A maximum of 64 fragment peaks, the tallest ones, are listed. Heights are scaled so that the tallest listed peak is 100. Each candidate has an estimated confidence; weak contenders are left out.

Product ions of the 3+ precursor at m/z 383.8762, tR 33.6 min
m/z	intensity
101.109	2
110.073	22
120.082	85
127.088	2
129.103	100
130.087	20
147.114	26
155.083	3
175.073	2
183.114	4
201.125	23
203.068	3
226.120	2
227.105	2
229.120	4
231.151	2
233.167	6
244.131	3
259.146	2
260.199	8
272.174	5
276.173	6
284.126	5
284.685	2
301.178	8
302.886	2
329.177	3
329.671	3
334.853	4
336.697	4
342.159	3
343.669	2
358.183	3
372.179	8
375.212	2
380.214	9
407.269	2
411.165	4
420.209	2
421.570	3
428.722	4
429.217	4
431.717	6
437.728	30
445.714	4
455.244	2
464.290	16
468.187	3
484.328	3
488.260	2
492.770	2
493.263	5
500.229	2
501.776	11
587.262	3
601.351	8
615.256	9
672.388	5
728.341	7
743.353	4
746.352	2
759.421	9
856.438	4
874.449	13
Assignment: FKDSAHGFLK
Estimated probability: 99%
Modified residues: none | Calculated monoisotopic mass: 1148.5978 Da | Mass error: +7.8 ppm | Intensity explained: 79% | Bond coverage: 9 of 9 | Species: Homo sapiens | Observed mass: 1148.607 Da
Matched peaks: {"y1": 147.114, "y2": 260.199, "y3": 407.269, "y4": 464.290, "y5": 601.351, "y5^2+": 301.178, "y6": 672.388, "y6^2+": 336.697, "y7": 759.421, "y7^2+": 380.214, "y8": 874.449, "y8^2+": 437.728, "y9^2+": 501.776, "y9^3+": 334.853, "b2": 276.173, "b6^2+": 343.669, "b7": 743.353, "b7^2+": 372.179, "b8^2+": 445.714, "y1-H2O": 129.103, "y1-NH3": 130.087, "y8-H2O": 856.438, "y8-H2O^2+": 428.722, "y8-NH3^2+": 429.217, "y9-H2O^2+": 492.770, "y9-NH3^2+": 493.263, "b2-NH3": 259.146, "int. DS-CO": 175.073, "int. DS": 203.068, "int. KD": 244.131, "int. HGF": 342.159, "int. DSAH": 411.165, "int. HGFL": 455.244, "imm K": 101.109, "imm H": 110.073, "imm F": 120.082}

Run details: Origin (species): Homo sapiens. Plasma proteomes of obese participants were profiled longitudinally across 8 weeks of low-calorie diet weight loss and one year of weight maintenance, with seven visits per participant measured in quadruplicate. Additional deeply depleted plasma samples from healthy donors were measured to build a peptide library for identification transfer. The sample: material: blood plasma; clinical group: obesity; extract: undepleted plasma digest. Fragmented by HCD.